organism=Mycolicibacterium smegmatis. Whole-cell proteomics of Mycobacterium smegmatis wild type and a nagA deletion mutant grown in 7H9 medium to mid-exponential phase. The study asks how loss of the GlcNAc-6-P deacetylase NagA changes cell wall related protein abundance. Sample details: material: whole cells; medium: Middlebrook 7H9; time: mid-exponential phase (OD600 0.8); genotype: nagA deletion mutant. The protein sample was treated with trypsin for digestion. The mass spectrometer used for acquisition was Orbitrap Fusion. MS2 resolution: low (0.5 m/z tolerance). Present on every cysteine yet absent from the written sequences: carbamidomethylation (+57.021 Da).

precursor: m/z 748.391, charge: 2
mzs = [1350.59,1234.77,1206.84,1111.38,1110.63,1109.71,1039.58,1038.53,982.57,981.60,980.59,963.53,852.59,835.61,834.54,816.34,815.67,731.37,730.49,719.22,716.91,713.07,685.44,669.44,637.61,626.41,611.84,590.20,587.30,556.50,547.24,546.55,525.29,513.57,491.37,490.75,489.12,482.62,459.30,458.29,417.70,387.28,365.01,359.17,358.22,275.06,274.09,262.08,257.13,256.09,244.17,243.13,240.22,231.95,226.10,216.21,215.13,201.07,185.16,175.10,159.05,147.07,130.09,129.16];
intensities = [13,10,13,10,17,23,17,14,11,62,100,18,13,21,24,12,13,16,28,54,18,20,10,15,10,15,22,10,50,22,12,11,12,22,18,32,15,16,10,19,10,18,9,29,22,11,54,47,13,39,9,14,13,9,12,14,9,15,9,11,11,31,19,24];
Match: ASDLEPTRPAPVDK (near certain)
PTMs: none; Chemical formula: C64H106N18O23; Explained intensity: 49%; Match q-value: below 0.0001; Protein match: Uncharacterized protein (MSMEI_1224, I7F7Y9); Organism: Mycolicibacterium smegmatis; Observed mass: 1494.767 Da
Annotation: 129.16 [y1-H2O+] | 147.07 [y1+] | 159.05 [b2+] | 256.09 [b3-H2O+] | 262.08 [y2+] | 274.09 [b3+] | 359.17 [a4+] | 387.28 [b4+] | 458.29 [y4+] | 490.75 [y9++] | 611.84 [y11++] | 626.41 [y6+] | 669.44 [y12++] | 713.07 [y13++] | 852.59 [b8-H2O+] | 963.53 [y9-NH3+] | 980.59 [y9+] | 981.60 [y9+ isotope] | 1038.53 [b10+] | 1109.71 [y10+] | 1110.63 [y10+ isotope] | 1234.77 [b12+]